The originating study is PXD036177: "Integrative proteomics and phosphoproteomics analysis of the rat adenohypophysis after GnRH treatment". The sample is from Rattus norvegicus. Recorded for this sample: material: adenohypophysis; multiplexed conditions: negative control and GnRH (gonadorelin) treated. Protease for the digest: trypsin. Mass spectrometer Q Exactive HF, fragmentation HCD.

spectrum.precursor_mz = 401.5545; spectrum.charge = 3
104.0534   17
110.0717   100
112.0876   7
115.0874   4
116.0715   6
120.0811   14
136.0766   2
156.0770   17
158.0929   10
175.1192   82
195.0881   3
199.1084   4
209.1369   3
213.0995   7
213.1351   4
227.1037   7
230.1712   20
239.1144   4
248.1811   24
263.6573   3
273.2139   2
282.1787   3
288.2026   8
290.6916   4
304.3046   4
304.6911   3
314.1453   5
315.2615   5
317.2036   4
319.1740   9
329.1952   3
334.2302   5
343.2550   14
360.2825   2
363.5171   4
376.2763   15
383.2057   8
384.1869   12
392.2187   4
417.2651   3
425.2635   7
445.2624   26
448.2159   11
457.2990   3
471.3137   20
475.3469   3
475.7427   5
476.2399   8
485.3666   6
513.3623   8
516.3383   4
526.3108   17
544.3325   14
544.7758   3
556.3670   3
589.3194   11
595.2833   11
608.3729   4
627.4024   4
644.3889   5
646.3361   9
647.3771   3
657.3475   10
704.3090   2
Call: (tmt)-LQHFESGR
Estimated confidence: high
Runners-up: -
Chemical formula: C50[13C]4H84N15[15N]O15; Error: +0.8 ppm; Backbone bonds with an ion: 6 of 7; Organism: Rattus norvegicus; Order not shown by the fragments: S6-G7
Explained peaks:
ion	m/z
immonium H	110.0717
immonium R-NH3	112.0876
immonium F	120.0811
y1-NH3+	158.0929
y1+	175.1192
intact tag	230.1712
b3++	304.6911
a1+	315.2615
y3+	319.1740
b1+	343.2550
y4+	448.2159
b2+	471.3137
y5+	595.2833
b3+	608.3729